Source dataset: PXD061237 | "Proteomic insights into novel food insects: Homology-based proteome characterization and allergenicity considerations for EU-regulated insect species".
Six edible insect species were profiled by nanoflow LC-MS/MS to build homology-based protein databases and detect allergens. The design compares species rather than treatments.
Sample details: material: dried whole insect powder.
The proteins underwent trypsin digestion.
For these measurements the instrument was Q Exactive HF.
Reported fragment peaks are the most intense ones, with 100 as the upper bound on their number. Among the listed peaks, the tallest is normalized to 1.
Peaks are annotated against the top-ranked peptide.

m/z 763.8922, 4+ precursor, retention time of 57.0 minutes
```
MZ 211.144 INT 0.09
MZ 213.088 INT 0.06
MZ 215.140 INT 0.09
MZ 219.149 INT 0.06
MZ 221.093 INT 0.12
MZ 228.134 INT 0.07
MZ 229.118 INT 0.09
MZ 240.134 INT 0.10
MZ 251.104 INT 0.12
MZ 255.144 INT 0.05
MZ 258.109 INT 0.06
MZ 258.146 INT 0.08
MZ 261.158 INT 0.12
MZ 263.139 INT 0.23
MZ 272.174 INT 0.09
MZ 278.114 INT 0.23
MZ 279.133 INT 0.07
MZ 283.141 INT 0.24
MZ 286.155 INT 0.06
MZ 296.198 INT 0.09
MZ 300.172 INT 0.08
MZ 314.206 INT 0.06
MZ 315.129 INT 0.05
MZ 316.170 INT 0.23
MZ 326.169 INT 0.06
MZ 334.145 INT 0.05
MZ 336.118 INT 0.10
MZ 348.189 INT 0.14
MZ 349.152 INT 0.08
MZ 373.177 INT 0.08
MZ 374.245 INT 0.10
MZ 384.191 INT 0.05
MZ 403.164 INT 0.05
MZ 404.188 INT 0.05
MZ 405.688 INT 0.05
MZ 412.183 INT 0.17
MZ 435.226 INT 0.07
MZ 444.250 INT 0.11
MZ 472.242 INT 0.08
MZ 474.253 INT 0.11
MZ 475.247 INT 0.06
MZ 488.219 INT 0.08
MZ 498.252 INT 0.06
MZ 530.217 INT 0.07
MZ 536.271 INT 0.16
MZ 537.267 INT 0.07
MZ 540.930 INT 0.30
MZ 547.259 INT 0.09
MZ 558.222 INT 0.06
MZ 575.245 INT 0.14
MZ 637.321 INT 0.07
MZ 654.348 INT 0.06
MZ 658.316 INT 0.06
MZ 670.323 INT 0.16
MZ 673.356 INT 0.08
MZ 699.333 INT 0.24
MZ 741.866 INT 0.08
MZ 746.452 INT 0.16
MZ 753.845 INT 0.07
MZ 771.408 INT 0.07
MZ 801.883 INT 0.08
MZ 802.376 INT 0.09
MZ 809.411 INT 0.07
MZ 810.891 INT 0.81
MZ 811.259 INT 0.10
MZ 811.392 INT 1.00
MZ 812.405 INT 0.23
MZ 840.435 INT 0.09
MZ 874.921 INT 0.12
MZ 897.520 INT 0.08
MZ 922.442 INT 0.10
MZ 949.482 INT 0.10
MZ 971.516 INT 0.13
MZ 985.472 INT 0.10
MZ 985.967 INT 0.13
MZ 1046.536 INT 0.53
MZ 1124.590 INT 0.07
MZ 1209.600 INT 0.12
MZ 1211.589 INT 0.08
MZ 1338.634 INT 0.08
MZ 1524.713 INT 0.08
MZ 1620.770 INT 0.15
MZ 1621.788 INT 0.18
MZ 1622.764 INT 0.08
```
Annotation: 261.158 (y3), 348.189 (y4), 435.226 (y5), 536.271 (y6), 699.333 (y7), 812.405 (y8), 949.482 (y9), 475.247 (y9^2), 1046.536 (y10), 1209.600 (y11), 1338.634 (y12), 1620.770 (y15), 810.891 (y15^2), 540.930 (y15^3), 874.921 (y17^2), 258.146 (b3), 373.177 (b4), 472.242 (b5), 658.316 (b6), 771.408 (b7), 971.516 (b9), 753.845 (y14-NH3^2), 801.883 (y15-H2O^2), 802.376 (y15-NH3^2), 240.134 (b3-H2O), 840.435 (b8-H2O), 444.250 (a5), 278.114 (internal GYG), 283.141 (internal PGQ), 315.129 (internal GQE), 349.152 (internal GYGA), 412.183 (internal PGQE), 488.219 (internal SDVW), 575.245 (internal PGQEY), 811.392 (y15^2 isotope)
Proposed sequence: GISDVWISLLGYGAPGQEYPHLYTSSGGK (0.99)
Elemental formula: C140H206N34O43
Monoisotopic mass: 3051.4978 Da
Precursor error: +13.7 ppm
Explained intensity: 59%
Bonds covered: 18 of 28
Source protein: Apolipophorins (Q9U943)
Residues: 3124-3152
Measured neutral mass: 3051.540 Da
Order taken from the database: G1-S3, S8-L9, L10-Y12, G13-A14, P15-Q17, G27-K29